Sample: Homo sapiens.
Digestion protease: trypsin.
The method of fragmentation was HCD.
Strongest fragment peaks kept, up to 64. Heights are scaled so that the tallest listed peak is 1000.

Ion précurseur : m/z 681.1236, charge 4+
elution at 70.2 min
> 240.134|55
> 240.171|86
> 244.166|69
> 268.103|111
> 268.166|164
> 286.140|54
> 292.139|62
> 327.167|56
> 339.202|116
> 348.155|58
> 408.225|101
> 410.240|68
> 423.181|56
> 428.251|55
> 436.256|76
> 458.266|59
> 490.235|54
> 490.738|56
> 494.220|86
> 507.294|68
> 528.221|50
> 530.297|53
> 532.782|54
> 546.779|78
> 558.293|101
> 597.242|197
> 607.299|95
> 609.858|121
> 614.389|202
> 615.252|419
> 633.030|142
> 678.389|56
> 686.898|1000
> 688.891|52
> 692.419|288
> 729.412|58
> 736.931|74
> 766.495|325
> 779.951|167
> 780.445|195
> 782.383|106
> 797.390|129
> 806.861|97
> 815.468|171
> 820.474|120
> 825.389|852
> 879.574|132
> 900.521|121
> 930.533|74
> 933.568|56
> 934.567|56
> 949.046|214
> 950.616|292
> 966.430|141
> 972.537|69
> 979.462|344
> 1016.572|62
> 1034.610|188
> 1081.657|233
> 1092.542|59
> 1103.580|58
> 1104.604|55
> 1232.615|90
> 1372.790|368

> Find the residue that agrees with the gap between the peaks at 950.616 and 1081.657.
Taking the difference yields 131.041, in agreement with methionine (M), residue mass 131.040.

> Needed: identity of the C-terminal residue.
Lysine, i.e. K.

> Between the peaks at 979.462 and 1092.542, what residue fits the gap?
The gap is 113.080, which matches leucine or isoleucine (L/I), residue mass 113.084.

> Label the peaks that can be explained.
  766.495 y7
  879.574 y8 +L
  950.616 y9 +A
  1081.657 y10 +M
  609.858 y11^2 +H
  1372.790 y13 +PG
  686.898 y13^2
  458.266 y13^3
  779.951 y15^2 +SV
  815.468 y16^2 +A
  900.521 y18^2 +GL
  949.046 y19^2 +P
  633.030 y19^3
  268.103 b2 +(carb)-SH
  528.221 b4 +PY
  615.252 b5 +S
  825.389 b7 +PL
  979.462 b9 +PG
  490.235 b9^2
  1092.542 b10 +L
  546.779 b10^2
  678.389 y13-NH3^2
  597.242 b5-H2O
  1232.615 b12-H2O
  797.390 a7
  268.166 int LPG
  292.139 int PGH
  339.202 int PGLA
  348.155 int PYS
  423.181 int PGHM
  494.220 int PGHMA
  558.293 int PYSPL
  607.299 int PGHMAL
  490.738 b9^2 isotope

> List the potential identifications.
(carb)-SHPYSPLPGLASVPGHMALPRPGVIK, probability 0.99

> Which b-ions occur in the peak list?
b2, b4, b5, b7, b9 and b10.

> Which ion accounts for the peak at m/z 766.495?
The ion observed at m/z 766.495 is y7. It represents the last 7 residues (PRPGVIK), charge 1+.

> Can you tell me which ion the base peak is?
Peak at m/z 686.898, assigned y13^2: the last 13 residues (PGHMALPRPGVIK), charge 2+.